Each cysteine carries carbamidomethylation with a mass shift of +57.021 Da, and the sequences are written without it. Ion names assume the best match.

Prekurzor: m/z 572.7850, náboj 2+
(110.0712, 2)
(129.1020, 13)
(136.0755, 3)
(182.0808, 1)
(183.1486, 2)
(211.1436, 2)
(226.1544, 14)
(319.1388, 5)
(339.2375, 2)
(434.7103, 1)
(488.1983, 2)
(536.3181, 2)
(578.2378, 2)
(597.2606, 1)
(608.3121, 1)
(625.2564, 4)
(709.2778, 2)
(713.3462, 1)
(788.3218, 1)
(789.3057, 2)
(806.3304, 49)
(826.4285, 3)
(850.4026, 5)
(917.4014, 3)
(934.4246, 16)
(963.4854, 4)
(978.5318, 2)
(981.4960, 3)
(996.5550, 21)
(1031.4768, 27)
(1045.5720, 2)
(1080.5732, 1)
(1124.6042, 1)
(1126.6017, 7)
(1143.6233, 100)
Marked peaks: y(6) (806.3304), y(8) (1031.4768), y(7) (934.4246), internal PK (226.1544), y(2) (319.1388), internal PMMQH (625.2564), b(8) (963.4854), b(7) (826.4285), imm(Y) (136.0755), y(7)-NH3 (917.4014), a(2) (183.1486), b(2) (211.1436), b(3) (339.2375), internal PMMQ (488.1983), imm(H) (110.0712), y(4) (578.2378), y(5) (709.2778), y(6)-NH3 (789.3057), y(1) (182.0808), internal PKPMMQ (713.3462)
Candidate: IPKPMMQHY [0.99]
Mods: none
Chemical formula: C52H81N13O12S2
Calculated mass: 1143.5569 Da
Mass error: -1.3 ppm
Cleavages seen: 7 of 8
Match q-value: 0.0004

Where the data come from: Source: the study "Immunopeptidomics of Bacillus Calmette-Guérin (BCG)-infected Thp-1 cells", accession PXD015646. Sample conditions: organism: Homo sapiens infected with Mycobacterium bovis BCG; strain: THP-1; material: macrophage-like cells (PMA-differentiated); treatment: infection with BCG-GFP; extract: HLA class I-bound peptides (W6/32 immunoprecipitation); fraction: pooled odd HPLC fractions. Data were acquired on peptides that had not been treated with a protease. Spectra were acquired on Orbitrap Fusion Lumos.